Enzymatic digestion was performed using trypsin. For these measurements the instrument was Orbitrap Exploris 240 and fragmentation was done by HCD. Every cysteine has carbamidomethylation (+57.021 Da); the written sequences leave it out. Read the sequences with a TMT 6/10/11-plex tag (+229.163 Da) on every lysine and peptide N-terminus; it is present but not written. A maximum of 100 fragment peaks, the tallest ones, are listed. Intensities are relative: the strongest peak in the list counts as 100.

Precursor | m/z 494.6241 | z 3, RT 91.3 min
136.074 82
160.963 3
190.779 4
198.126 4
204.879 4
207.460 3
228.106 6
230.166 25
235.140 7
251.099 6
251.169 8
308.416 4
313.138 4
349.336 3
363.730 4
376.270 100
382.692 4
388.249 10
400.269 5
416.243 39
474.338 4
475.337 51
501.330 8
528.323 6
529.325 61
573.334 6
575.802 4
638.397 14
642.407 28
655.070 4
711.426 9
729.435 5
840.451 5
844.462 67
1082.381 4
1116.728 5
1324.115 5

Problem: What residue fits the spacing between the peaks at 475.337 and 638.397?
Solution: The separation is 163.060, consistent with tyrosine (Y) at residue mass 163.063.

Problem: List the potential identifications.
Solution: WLLSDYVK, probability 99%

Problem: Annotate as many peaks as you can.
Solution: 376.270 -> y1+, 475.337 -> y2+, 638.397 -> y3+, 840.451 -> y5+, 416.243 -> b1+, 529.325 -> b2+, 642.407 -> b3+, 729.435 -> b4+, 844.462 -> b5+, 711.426 -> b4-H2O+, 388.249 -> a1+, 501.330 -> a2+, 136.074 -> imm(Y), 230.166 -> whole tag